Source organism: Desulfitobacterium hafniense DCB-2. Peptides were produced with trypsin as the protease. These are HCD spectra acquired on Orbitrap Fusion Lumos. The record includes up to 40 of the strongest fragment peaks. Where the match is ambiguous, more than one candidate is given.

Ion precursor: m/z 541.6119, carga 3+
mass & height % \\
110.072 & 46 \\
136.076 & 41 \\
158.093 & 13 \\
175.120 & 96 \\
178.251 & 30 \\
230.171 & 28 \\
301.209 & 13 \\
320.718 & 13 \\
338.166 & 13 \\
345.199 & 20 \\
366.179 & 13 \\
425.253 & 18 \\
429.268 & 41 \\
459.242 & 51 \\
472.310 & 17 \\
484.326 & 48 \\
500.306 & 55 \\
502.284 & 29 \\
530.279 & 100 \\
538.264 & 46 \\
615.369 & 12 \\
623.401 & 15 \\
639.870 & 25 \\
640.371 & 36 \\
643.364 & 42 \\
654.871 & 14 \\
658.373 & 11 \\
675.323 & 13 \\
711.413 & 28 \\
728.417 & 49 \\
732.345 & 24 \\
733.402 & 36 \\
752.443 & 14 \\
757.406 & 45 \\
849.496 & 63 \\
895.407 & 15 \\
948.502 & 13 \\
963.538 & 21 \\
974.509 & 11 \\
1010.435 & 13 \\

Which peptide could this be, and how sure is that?
[TMT6plex]-AQAIDYGHSFER (99%)

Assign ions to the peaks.
175.12 is y1, 500.31 is b3, 728.42 is b5, 110.07 is imm. H, 538.26 is y4, 136.08 is imm. Y, 429.27 is b2, 230.17 is intact tag, 732.35 is y6, 472.31 is a3, 895.41 is y7, 948.50 is b7, 301.21 is b1, 675.32 is y5, 338.17 is y5^2, 158.09 is y1-NH3, 1010.44 is y8
Likely co-fragmented peptide: [TMT6plex]-DNALNPERPVLR/3 at m/z 541.65, with 459.24 is b2, 484.33 is y4, 530.28 is b3, 643.36 is b4, 757.41 is b5